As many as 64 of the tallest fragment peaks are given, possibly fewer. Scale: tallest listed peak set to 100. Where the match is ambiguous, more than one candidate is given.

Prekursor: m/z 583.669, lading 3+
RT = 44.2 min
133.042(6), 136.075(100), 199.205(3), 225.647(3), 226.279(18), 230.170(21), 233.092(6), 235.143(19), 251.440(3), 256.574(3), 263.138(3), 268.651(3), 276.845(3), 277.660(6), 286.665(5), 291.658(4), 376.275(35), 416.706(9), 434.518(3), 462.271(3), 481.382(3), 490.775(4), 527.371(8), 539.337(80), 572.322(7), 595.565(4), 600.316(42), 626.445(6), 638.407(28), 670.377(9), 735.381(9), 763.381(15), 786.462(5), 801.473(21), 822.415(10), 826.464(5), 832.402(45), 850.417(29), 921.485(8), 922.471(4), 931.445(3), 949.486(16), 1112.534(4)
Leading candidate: (tmt)-ILAVC(cam)HGVMYK(tmt)
Match probability: 99%
Modified residues: a TMT 6/10/11-plex tag on the N-terminus, carbamidomethylation on C5 and a TMT 6/10/11-plex tag on K11; Formula: C74[13C]8H135N17[15N]2O18S2; Monoisotopic mass: 1747.9883 Da; Bonds covered: 8 of 10; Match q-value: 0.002; Organism: Homo sapiens; Observed mass: 1747.985 Da; Order taken from the database: I1-A3
Peak annotations:
ion	m/z
y1	376.275
y2	539.337
y3	670.377
y5	826.464
b3	527.371
b4	626.445
b5	786.462
b6²⁺	462.271
b7²⁺	490.775
imm. C(cam)	133.042
imm. Y	136.075
tag ion	230.170

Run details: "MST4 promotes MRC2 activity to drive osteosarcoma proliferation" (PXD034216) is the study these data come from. The sample was taken from Homo sapiens. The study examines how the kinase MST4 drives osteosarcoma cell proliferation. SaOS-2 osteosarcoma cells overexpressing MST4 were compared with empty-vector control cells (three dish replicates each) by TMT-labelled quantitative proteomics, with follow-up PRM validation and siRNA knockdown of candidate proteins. Conditions of this sample: strain: SaOS-2; material: osteosarcoma cells; tmt mix: MST4 overexpression and empty vector control, three replicates each. Enzyme: trypsin. The instrument in this experiment was Orbitrap Fusion; ions were fragmented by HCD.